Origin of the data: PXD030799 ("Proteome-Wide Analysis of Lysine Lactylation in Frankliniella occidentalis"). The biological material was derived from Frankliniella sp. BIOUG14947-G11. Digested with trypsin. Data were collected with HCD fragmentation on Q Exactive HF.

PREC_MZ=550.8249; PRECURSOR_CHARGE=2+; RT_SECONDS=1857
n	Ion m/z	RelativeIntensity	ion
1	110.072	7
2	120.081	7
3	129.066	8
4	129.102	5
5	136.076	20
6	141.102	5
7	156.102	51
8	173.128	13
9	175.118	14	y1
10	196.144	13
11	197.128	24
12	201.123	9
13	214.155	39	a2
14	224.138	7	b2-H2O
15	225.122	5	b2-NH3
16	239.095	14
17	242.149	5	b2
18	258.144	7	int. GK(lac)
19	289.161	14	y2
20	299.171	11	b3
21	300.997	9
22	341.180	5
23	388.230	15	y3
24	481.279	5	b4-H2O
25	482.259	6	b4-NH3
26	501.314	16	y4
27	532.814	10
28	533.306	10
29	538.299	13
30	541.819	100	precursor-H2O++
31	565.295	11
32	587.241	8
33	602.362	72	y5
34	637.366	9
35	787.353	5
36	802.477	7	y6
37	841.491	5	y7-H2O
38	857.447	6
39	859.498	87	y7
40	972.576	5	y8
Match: QIGK(lac)TLVNR (high, 90%)
Modified residues: lactylation on K4
Chemical formula: C47H85N15O15
Theoretical neutral mass: 1099.6350 Da
Share of listed intensity explained: 62%
Bond coverage: 8 of 8
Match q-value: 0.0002
Stretches of unproven order: none